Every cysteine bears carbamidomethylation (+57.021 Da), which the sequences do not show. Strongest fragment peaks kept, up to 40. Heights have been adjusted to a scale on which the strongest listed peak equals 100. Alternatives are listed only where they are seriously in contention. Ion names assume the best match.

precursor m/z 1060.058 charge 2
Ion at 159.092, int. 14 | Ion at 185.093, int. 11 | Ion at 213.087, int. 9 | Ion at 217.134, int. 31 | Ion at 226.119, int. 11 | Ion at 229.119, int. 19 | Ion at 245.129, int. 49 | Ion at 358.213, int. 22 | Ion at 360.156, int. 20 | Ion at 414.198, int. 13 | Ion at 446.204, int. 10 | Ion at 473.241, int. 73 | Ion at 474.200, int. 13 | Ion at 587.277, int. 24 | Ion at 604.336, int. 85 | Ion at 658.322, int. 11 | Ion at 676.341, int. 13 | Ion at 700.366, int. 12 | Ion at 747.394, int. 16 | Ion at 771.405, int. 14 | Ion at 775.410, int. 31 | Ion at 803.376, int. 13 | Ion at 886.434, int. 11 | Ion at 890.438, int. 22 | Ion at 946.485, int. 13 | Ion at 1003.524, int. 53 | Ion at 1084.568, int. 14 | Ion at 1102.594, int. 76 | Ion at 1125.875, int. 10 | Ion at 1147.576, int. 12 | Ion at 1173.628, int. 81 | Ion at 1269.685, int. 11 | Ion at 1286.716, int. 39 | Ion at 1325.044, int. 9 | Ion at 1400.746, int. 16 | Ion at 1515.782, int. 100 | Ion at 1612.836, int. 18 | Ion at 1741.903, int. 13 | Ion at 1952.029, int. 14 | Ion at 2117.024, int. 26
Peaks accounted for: 604.336 -> y5, 946.485 -> y8, 676.341 -> b7, 775.410 -> b8, 890.438 -> b9, 1003.524 -> b10, 1102.594 -> b11, 1173.628 -> b12, 1286.716 -> b13, 1400.746 -> b14, 1515.782 -> b15, 1612.836 -> b16, 229.119 -> y2-H2O, 474.200 -> b5-NH3, 1269.685 -> b13-NH3, 1741.903 -> b17-H2O, 185.093 -> internal-DP-CO, 213.087 -> internal-DP, 217.134 -> internal-PF-CO, 245.129 -> internal-PF, 358.213 -> internal-PFI, 360.156 -> internal-DPF, 414.198 -> internal-AIND, 473.241 -> internal-DPFI
Interpretation: AAFNSGKVDIVAINDPFIDL (very high)
Formula: C97H151N23O30 | Calculated monoisotopic mass: 2118.0997 Da | Matched intensity: 79% | Bonds covered: 10 of 19 | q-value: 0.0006 | Organism: Homo sapiens | Neutral mass: 2118.101 Da

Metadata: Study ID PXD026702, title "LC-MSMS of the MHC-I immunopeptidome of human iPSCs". The material is from Homo sapiens. Sample details: strain: Fibro-iPSC; material: cells; treatment: untreated; extract: MHC class I immunoprecipitation (W6/32). No protease digestion was performed before the peptides were measured. What were the spectra measured on? Q Exactive HF.